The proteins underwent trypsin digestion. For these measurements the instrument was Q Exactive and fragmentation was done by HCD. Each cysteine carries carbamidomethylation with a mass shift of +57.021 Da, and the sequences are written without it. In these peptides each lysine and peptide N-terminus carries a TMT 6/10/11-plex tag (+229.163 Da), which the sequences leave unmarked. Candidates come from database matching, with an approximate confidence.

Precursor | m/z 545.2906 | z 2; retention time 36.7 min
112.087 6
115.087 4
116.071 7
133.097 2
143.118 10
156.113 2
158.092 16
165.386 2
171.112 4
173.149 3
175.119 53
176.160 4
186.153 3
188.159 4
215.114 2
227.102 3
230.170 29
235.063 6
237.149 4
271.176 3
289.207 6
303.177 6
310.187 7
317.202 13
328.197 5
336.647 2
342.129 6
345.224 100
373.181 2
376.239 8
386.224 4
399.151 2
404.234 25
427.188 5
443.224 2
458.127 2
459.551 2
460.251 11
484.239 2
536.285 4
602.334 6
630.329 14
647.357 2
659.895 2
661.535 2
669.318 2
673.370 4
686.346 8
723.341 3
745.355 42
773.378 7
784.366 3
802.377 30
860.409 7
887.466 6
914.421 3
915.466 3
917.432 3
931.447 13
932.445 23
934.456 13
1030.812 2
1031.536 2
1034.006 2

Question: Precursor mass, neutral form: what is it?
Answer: By the relation M = (m/z − 1.00728) × 2, M is 1088.567 Da.

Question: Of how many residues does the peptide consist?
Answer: It contains 8 residues.

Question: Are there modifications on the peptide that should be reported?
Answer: No, none.

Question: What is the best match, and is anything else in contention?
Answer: SSPEDGIR
Probability correct: 99%

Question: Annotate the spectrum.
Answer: 112.09 -> Imm-R-NH3, 143.12 -> int GI-CO, 158.09 -> y1-NH3, 171.11 -> int GI, 175.12 -> y1, 227.10 -> int PE, 230.17 -> tag ion, 271.18 -> y2-NH3, 289.21 -> a1, 317.20 -> b1, 328.20 -> y3-NH3, 342.13 -> int PED, 345.22 -> y3, 376.24 -> a2, 386.22 -> b2-H2O, 399.15 -> int PEDG, 404.23 -> b2, 443.22 -> y4-NH3, 460.25 -> y4, 536.29 -> precursor-H2O 2+, 602.33 -> a4, 630.33 -> b4, 669.32 -> y6-NH3, 686.35 -> y6, 745.36 -> b5, 773.38 -> y7, 784.37 -> b6-H2O, 802.38 -> b6, 887.47 -> a7, 915.47 -> b7

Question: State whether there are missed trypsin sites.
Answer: None.